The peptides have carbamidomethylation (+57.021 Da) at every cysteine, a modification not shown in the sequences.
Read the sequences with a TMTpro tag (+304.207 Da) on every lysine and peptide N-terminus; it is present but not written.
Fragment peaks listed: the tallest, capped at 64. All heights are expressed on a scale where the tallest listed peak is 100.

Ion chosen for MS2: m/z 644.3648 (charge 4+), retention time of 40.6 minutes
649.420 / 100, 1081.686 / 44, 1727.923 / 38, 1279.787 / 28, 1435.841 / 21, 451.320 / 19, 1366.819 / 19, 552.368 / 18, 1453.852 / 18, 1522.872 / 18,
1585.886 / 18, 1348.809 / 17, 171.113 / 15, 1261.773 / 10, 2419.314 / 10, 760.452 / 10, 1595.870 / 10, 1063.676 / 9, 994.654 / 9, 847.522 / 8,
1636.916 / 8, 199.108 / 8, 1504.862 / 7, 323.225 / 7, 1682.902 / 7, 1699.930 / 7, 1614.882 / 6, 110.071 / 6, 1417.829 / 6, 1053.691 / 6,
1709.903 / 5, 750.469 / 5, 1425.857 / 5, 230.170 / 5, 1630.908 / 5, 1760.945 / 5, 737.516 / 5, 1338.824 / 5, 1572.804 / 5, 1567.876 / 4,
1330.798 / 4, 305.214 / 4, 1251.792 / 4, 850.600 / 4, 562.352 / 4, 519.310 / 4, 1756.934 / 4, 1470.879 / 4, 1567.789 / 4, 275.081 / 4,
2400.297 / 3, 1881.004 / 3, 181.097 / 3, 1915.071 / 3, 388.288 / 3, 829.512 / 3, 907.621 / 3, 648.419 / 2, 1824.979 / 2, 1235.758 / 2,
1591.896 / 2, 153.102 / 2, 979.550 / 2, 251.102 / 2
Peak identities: 451.320 -> y_1 +K, 552.368 -> y_2 +T, 649.420 -> y_3 +P, 750.469 -> y_4 +T, 847.522 -> y_5 +P, 737.516 -> b_1 +K, 850.600 -> b_2 +L, 907.621 -> b_3 +G, 994.654 -> b_4 +S, 1081.686 -> b_5 +S, 1279.787 -> b_7 +PT, 1366.819 -> b_8 +S, 1453.852 -> b_9 +S, 1727.923 -> b_11 +CN, 1824.979 -> b_12 +P, 829.512 -> y_5-H2O, 1063.676 -> b_5-H2O, 1261.773 -> b_7-H2O, 1348.809 -> b_8-H2O, 1435.841 -> b_9-H2O, 1595.870 -> b_10-H2O, 1709.903 -> b_11-H2O, 1053.691 -> a_5, 1251.792 -> a_7, 1338.824 -> a_8, 1425.857 -> a_9, 1699.930 -> a_11, 171.113 -> internal LG, 181.097 -> internal PT-H2O, 199.108 -> internal PT, 275.081 -> internal CN, 305.214 -> cleaved tag
Call: KLGSSPTSSCNPTPTK (prob. 99%)
Formula: C92[13C]21H191N23[15N]6O35S
Calculated monoisotopic mass: 2573.4305 Da
Cleavages seen: 13 of 15
Protein's organism: Rattus norvegicus
Residues whose order the peaks leave open: P6-T7, C10-N11

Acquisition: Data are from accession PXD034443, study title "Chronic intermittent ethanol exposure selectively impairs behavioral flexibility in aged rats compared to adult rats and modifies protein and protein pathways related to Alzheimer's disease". Species: Rattus norvegicus. The proteins had been digested by trypsin. Recorded on Q Exactive HF.